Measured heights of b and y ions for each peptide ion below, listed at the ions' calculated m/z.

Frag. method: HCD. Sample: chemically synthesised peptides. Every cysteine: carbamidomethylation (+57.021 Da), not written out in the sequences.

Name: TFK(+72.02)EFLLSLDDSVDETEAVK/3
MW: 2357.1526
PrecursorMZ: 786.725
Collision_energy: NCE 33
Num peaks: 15
147.113 46 y1
246.181 8 y2
249.123 13 b2
317.218 19 y3
547.309 17 y5
604.270 15 y11^2+
676.351 13 y6
725.350 34 b5
791.378 100 y7
838.435 41 b6
890.447 30 y8
951.519 10 b7
977.479 17 y9
1092.505 30 y10
1207.532 60 y11

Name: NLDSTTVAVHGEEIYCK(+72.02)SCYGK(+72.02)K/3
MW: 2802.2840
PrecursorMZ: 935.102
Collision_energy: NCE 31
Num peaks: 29
147.113 40 y1
228.134 100 b2
284.160 2 y4^2+
343.161 27 b3
347.229 14 y2
404.250 25 y3
430.193 15 b4
507.750 2 y7^2+
531.241 3 b5
567.314 15 y4
612.796 1 b12^2+
669.297 5 y9^2+
677.318 3 b13^2+
725.839 1 y10^2+
731.357 1 b7
790.360 4 y11^2+
815.391 17 b15^2+
883.392 3 y13^2+
951.922 6 y14^2+
1001.456 3 y15^2+
1038.521 1 b10
1095.543 1 b11
1224.585 4 b12
1288.586 17 y21^2+
1329.097 3 b22^2+
1345.128 2 y22^2+
1353.628 10 b13
1466.712 3 b14
1629.776 4 b15

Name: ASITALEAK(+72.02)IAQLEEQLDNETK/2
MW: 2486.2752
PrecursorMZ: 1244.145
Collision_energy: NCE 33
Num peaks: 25
147.113 10 y1
159.076 5 b2
248.160 27 y2
272.160 26 b3
373.208 27 b4
377.203 8 y3
444.245 32 b5
491.246 56 y4
557.329 26 b6
606.273 60 y5
686.372 36 b7
719.357 57 y6
757.409 20 b8
847.416 33 y7
957.525 22 b9
976.458 44 y8
1070.609 7 b10
1105.501 55 y9
1218.585 49 y10
1346.643 31 y11
1417.681 100 y12
1530.765 48 y13
1730.881 24 y14
1801.918 24 y15
1930.960 11 y16

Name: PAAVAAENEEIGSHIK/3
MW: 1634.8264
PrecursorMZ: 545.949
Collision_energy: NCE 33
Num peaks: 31
147.113 15 y1
169.097 33 b2
240.134 48 b3
260.197 12 y2
271.158 2 y5^2+
327.700 6 y6^2+
339.203 41 b4
392.222 1 y7^2+
397.256 15 y3
410.240 53 b5
456.743 1 y8^2+
481.277 41 b6
484.288 14 y4
513.764 4 y9^2+
541.309 100 y5
578.286 2 y10^2+
610.320 30 b7
613.804 3 y11^2+
649.323 7 y12^2+
654.393 73 y6
698.857 2 y13^2+
724.362 16 b8
783.436 44 y7
853.405 13 b9
912.479 20 y8
982.448 10 b10
1026.521 18 y9
1152.553 1 b12
1155.564 8 y10
1226.601 8 y11
1297.638 7 y12

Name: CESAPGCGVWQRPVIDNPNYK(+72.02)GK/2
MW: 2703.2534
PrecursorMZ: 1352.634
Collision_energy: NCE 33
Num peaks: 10
204.134 23 y2
404.250 100 y3
567.314 30 y4
778.409 72 y6
892.452 45 y7
1007.479 19 y8
1120.563 24 y9
1129.063 25 y19^2+
1316.684 14 y11
1926.859 39 b17

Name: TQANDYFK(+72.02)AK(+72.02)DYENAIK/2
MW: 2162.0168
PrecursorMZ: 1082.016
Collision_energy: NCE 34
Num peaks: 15
147.113 21 y1
230.114 100 b2
260.197 12 y2
301.151 42 b3
331.234 12 y3
445.277 29 y4
530.221 12 b5
574.320 11 y5
737.383 36 y6
852.410 48 y7
1052.526 47 y8
1123.563 68 y9
1323.679 45 y10
1470.747 27 y11
1633.811 13 y12

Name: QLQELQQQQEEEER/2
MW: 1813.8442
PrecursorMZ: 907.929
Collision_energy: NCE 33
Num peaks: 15
175.119 57 y1
242.150 54 b2
304.162 45 y2
370.208 44 b3
433.204 31 y3
499.251 29 b4
562.247 42 y4
691.289 37 y5
819.348 38 y6
947.406 38 y7
1075.465 89 y8
1203.524 100 y9
1316.608 86 y10
1445.650 53 y11
1573.709 46 y12

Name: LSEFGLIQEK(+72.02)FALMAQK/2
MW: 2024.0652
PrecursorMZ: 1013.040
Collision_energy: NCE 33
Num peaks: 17
147.113 78 y1
201.123 72 b2
275.171 32 y2
330.166 41 b3
346.208 52 y3
477.249 71 y4
534.256 29 b5
590.333 34 y5
647.340 41 b6
661.370 43 y6
808.439 36 y7
1008.555 41 y8
1137.597 33 y9
1265.656 77 y10
1378.740 100 y11
1548.831 39 b13
1548.845 39 y13

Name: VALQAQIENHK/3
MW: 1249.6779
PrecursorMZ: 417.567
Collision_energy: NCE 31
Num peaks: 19
147.113 33 y1
171.113 56 b2
264.132 3 y4^2+
284.172 23 y2
284.197 4 b3
384.704 3 y6^2+
398.215 10 y3
412.255 6 b4
420.222 13 y7^2+
483.293 6 b5
484.251 26 y8^2+
527.257 31 y4
540.793 25 y9^2+
552.793 4 b10^2+
611.351 3 b6
640.341 100 y5
768.400 13 y6
839.437 53 y7
967.496 2 y8

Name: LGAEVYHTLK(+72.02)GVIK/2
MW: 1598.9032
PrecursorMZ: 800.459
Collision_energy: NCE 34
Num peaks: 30
147.113 80 y1
171.113 42 b2
242.150 53 b3
260.197 61 y2
359.265 6 y3
371.193 53 b4
416.287 36 y4
470.261 19 b5
484.300 15 y8^2+
565.832 10 y9^2+
615.366 13 y10^2+
616.403 32 y5
621.330 13 b11^2+
633.324 9 b6
679.888 9 y11^2+
729.487 28 y6
743.917 21 y13^2+
770.383 20 b7
830.535 70 y7
871.431 26 b8
967.594 90 y8
984.515 26 b9
1130.657 100 y9
1184.631 23 b10
1229.725 23 y10
1241.652 53 b11
1340.721 45 b12
1358.768 10 y11
1453.805 8 b13
1486.826 4 y13

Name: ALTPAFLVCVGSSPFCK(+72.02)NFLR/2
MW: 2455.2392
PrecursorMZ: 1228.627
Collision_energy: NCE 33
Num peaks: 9
175.119 76 y1
185.128 45 b2
286.176 20 b3
435.271 25 y3
601.334 48 b6
714.419 21 b7
749.430 29 y5
813.487 26 b8
1384.668 100 y11